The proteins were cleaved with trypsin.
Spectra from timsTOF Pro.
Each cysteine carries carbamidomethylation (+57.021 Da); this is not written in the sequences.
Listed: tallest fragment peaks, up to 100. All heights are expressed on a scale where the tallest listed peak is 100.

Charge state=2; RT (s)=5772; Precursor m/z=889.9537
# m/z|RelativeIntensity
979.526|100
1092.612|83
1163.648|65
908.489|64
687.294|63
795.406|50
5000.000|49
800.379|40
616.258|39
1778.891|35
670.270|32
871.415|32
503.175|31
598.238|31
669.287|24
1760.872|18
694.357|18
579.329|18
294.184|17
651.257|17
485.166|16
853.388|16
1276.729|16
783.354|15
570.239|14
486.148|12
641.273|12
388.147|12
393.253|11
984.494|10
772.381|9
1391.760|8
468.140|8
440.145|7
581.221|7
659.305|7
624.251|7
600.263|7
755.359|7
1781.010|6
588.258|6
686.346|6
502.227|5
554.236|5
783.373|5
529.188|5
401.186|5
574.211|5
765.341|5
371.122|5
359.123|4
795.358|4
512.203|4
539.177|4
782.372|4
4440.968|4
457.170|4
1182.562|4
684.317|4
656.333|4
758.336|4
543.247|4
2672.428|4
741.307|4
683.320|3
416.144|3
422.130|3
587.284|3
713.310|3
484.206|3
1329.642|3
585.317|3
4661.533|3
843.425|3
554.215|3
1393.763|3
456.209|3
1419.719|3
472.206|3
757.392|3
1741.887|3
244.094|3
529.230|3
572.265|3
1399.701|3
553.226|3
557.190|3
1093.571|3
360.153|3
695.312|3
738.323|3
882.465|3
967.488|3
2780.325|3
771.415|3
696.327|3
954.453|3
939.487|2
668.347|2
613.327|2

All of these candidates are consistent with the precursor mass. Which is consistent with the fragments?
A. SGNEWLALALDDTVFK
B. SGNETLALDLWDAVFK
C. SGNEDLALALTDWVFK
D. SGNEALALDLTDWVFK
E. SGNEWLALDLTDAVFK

SGNEDLALALTDWVFK, labeled C. For the b and y ions, the match counts are 8 for A, 4 for B, 18 for C, 11 for D and 8 for E.

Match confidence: 99%
Ions assigned: 244.094 -> internal-NE, 294.184 -> y2, 359.123 -> internal-NED, 360.153 -> a4, 371.122 -> b4-NH3, 388.147 -> b4, 393.253 -> y3, 401.186 -> internal-DWV, 416.144 -> internal-GNED, 472.206 -> internal-NEDL, 485.166 -> b5-H2O, 486.148 -> b5-NH3, 502.227 -> internal-TDWV, 503.175 -> b5, 579.329 -> y4, 616.258 -> b6, 659.305 -> a7, 669.287 -> b7-H2O, 670.270 -> b7-NH3, 687.294 -> b7, 694.357 -> y5, 772.381 -> a8, 782.372 -> b8-H2O, 783.354 -> b8-NH3, 795.406 -> y6, 800.379 -> b8, 843.425 -> a9, 871.415 -> b9, 908.489 -> y7, 979.526 -> y8, 984.494 -> b10, 1092.612 -> y9, 1163.648 -> y10, 1182.562 -> b12-H2O, 1276.729 -> y11, 1391.760 -> y12, 1778.891 -> parent